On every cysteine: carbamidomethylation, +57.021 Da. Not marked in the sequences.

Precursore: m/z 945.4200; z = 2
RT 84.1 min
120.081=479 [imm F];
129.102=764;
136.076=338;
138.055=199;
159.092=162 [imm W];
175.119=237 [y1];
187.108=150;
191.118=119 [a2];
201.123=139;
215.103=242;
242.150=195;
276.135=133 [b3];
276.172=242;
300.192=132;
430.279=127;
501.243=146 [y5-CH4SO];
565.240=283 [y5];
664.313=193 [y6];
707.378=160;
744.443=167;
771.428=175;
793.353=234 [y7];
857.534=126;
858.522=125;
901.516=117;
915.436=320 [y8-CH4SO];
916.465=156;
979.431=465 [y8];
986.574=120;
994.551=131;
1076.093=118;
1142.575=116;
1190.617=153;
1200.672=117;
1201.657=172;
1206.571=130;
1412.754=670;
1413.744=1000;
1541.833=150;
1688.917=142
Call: AFGFNM(ox)NIWEVGM(ox)EGR (90%)
Modifications: oxidation on M6 and oxidation on M13 | Chemical formula: C83H120N22O25S2 | Precursor error: +1.0 ppm | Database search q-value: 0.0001

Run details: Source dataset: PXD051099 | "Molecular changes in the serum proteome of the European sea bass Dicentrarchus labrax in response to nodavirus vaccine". Origin (species): Dicentrarchus labrax. The sample: material: blood serum. The digestion used trypsin. Run on Orbitrap Exploris 480.